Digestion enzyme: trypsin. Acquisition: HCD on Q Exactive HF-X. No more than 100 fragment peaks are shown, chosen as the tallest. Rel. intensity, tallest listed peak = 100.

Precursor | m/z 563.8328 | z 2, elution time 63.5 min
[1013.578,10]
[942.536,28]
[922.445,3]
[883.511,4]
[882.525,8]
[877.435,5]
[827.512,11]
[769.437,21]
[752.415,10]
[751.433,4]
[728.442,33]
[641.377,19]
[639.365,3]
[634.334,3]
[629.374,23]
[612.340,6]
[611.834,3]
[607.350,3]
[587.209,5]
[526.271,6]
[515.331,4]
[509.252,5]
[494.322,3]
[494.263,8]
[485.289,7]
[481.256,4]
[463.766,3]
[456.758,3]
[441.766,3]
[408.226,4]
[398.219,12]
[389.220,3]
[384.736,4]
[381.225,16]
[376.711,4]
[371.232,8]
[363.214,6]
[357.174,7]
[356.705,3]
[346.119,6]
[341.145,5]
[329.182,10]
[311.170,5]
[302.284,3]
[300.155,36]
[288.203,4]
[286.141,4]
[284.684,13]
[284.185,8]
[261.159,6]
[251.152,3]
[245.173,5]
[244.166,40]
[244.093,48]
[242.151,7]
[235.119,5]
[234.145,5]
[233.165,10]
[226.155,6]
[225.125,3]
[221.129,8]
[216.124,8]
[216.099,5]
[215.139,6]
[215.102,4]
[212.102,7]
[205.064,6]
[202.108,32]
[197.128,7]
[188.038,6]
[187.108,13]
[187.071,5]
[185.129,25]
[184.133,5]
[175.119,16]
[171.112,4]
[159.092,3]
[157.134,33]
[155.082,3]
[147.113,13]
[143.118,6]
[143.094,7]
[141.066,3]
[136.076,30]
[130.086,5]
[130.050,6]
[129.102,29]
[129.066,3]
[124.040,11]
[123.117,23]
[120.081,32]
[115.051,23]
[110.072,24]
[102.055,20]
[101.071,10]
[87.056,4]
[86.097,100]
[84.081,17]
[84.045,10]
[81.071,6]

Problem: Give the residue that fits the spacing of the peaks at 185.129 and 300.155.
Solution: Gap: 115.026 | Match: aspartate (D) | Residue mass: 115.027

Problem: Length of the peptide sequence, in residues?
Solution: 10 residues long.

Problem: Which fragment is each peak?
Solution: 86.097: imm L/I, 87.056: imm N, 157.134: a2, 175.119: y1, 185.129: b2, 286.141: internal ADV, 288.203: y2, 300.155: b3, 515.331: y4, 612.340: b6, 629.374: y5, 728.442: y6, 827.512: y7, 942.536: y8, 1013.578: y9

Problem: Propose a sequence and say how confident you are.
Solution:
* LADVVNNILR [very strong]

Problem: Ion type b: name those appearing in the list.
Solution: b2, b3 and b6.

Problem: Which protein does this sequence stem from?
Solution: Uncharacterized protein (Esi_0136_0031, D7FJR1), residues 84 to 93.